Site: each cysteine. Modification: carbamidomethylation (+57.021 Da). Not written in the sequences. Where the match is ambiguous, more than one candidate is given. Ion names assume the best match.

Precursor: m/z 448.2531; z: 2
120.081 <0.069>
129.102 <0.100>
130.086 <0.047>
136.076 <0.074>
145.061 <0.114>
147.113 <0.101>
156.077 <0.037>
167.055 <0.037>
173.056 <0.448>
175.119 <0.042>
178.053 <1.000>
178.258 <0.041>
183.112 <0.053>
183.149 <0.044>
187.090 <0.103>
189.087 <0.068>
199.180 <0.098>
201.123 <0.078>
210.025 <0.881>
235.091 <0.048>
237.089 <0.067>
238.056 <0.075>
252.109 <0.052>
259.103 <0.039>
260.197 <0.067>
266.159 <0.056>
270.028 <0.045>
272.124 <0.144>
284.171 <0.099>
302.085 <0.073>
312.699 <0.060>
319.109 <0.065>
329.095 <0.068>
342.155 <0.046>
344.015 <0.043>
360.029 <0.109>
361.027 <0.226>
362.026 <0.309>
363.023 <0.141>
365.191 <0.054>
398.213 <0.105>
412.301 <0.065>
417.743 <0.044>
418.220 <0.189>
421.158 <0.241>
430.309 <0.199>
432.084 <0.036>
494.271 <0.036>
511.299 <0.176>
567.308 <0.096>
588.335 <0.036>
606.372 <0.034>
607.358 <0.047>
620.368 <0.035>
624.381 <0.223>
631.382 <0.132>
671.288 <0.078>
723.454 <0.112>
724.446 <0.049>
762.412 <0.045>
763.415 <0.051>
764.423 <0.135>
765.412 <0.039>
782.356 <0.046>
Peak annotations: y(1)-18 = 129.102 | y(1)-17 = 130.086 | a(1) = 145.061 | y(1) = 147.113 | b(1) = 173.056 | y(2)-18 = 266.159 | b(2) = 272.124 | y(2) = 284.171 | y(5)(2+) = 312.699 | internal-LNH = 365.191 | y(3) = 398.213 | y(4)-17 = 494.271 | y(4) = 511.299 | y(5)-17 = 607.358 | y(5) = 624.381 | y(6) = 723.454
Ranking:
- (carb)-EVLLNHK, 0.90
Calculated monoisotopic mass: 894.4923 Da | Explained intensity: 25% | Bond coverage: 6 of 6 | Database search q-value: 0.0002 | Source protein: Cytochrome P450 2E1 (Cyp2e1, Q05421) | Neutral mass: 894.492 Da | Stretches of unproven order: none

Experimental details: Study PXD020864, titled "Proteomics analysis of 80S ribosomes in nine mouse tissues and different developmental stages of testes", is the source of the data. The sample is from Mus musculus. Proteins were proteolysed with trypsin. The peptide ions were fragmented by HCD; the mass spectrometer was Orbitrap Fusion Lumos.